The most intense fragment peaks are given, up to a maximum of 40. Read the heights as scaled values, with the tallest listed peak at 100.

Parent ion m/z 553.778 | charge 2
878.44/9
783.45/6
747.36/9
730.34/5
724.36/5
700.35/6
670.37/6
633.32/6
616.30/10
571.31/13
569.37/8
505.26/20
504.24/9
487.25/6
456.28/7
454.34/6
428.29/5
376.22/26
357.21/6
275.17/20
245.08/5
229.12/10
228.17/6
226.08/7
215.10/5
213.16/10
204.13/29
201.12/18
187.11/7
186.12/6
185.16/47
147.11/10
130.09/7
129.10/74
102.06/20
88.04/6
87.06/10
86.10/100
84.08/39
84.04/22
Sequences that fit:
* VENFINENK, 90%
Intensity explained: 54%; Cleavages seen: 3 of 8; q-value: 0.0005; Source protein: Immunity protein YobK (yobK, O34596); Organism: Bacillus subtilis; Measured neutral mass: 1105.541 Da
Ion assignments:
147.11,y1+
504.24,y4+
878.44,y7+
229.12,b2+
129.10,y1-H2O+
130.09,y1-NH3+
747.36,y6-NH3+
201.12,a2+
84.04,imm E-H2O
84.08,imm K-NH3
86.10,imm L/I
87.06,imm N
102.06,imm E

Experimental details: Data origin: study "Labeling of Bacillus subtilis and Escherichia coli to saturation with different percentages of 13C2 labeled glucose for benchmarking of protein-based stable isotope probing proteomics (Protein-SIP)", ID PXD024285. Species in the dataset: Escherichia coli and Bacillus subtilis subsp. subtilis 6051-HGW. Experimental condition: strain: ATCC 6051; material: cells; medium: Bacillus minimal medium with glucose; treatment: glucose-2-13C labeling; dose: 0% 13C2 glucose (natural abundance). The proteins had been digested by trypsin. Instrument: Q Exactive Plus, HCD.